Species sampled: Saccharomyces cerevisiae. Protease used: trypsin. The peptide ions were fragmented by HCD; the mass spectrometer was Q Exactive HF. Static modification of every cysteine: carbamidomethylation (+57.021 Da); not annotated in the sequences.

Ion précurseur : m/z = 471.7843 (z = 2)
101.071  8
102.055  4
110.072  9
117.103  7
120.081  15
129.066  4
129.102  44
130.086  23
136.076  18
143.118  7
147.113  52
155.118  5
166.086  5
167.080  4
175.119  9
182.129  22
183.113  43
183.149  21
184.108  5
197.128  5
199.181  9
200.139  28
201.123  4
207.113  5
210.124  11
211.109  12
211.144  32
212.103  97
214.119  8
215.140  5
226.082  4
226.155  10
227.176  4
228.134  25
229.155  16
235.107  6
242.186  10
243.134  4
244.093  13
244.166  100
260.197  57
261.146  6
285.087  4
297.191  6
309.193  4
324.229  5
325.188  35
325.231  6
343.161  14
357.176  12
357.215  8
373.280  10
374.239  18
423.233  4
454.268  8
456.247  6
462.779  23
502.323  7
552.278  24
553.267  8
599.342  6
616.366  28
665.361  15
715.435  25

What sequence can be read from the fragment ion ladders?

The uncharged mass of the precursor at m/z 471.7843 (2+) is 941.554 Da.

y series (read from the C-terminus; start 19.018, water plus a proton):
y1 147.113: +128.095 = K
y2 260.197: +113.084 = L/I
y3 373.280: +113.083 = L/I
y4 502.323: +129.043 = E
y5 616.366: +114.043 = N
y6 715.435: +99.069 = V
Going from the last y ion to the whole peptide (MH+): 227.13 = possibly A + R, or L/I + N, or Q + V

Combined: [gap 227.13]VNELLK. These steps give only the mass of each gap. I and L are not distinguished.

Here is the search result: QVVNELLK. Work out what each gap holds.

- QV: calculated 227.127, observed 227.13
Whole peptide: calculated 941.555 Da, measured 941.554.

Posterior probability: 0.99
Labelled peaks: a1 101.07; imm. E 102.06; y1-H2O 129.10; y1-NH3 130.09; y1 147.11; a2 200.14; b2-H2O 210.12; b2-NH3 211.11; b2 228.13; y2-H2O 242.19; y2 260.20; b3-H2O 309.19; int VNE 343.16; int NEL 357.18; y3 373.28; b4-H2O 423.23; int VNEL 456.25; precursor-H2O²⁺ 462.78; y4 502.32; b5-H2O 552.28; b5-NH3 553.27; y5-NH3 599.34; y5 616.37; b6-H2O 665.36; y6 715.44